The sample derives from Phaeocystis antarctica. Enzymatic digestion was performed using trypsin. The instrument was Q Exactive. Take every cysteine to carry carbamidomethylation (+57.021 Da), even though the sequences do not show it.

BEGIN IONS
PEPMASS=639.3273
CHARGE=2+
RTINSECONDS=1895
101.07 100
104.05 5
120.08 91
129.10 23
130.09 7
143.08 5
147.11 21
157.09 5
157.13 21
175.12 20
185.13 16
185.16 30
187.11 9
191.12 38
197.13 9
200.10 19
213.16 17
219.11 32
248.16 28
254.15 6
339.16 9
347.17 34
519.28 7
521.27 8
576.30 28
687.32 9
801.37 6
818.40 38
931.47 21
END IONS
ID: FAQLNQGGDVTK
Confidence in the match: 0.99
Precursor error: -0.9 ppm
Intensity explained: 74%
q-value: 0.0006
Protein: C-CAP/cofactor C-like domain-containing protein (PANT1444_LOCUS18842, A0A7S0I044)
Taxon: Phaeocystis antarctica
Measured neutral mass: 1276.640 Da
Specificity: one end was not made by the enzyme
Peak labels:
y1+	147.11
y2+	248.16
y5+	519.28
y6+	576.30
y8+	818.40
b2+	219.11
b3+	347.17
y1-H2O+	129.10
y1-NH3+	130.09
y7-NH3+	687.32
y8-NH3+	801.37
y10-H2O++	521.27
a2+	191.12
int AQ	200.10
Q immonium	101.07
F immonium	120.08